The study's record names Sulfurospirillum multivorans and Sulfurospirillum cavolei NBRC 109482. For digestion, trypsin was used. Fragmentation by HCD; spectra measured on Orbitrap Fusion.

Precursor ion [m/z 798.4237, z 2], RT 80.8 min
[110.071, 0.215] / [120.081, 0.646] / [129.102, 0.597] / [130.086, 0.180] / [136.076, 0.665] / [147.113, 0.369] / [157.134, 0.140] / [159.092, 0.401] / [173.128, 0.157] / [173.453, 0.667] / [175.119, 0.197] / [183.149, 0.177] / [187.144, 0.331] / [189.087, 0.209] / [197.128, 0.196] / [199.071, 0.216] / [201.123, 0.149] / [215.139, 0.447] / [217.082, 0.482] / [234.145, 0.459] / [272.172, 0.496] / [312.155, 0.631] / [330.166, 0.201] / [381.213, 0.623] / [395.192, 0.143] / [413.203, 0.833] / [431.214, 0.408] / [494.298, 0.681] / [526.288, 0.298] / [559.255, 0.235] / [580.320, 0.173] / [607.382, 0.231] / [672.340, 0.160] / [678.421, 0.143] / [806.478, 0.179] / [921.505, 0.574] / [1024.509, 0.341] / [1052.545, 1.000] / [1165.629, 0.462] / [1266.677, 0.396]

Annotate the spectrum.
147.113: y1, 234.145: y2, 381.213: y3, 494.298: y4, 607.382: y5, 678.421: y6, 806.478: y7, 921.505: y8, 1052.545: y9, 1165.629: y10, 1266.677: y11, 217.082: b2, 330.166: b3, 431.214: b4, 129.102: y1-H2O, 130.086: y1-NH3, 199.071: b2-H2O, 312.155: b3-H2O, 413.203: b4-H2O, 526.288: b5-H2O, 189.087: a2, 187.144: int. TL-CO, 197.128: int. TL-H2O, 215.139: int. TL, 120.081: imm F

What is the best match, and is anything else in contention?
DTLTLMDQAIIFSK
Probability: 99%
Alternative assignments: none close

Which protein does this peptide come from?
DNA polymerase III subunit gamma/tau (dnaX, A0AA86DXB9, Sulfurospirillum multivorans), residues 216 to 229.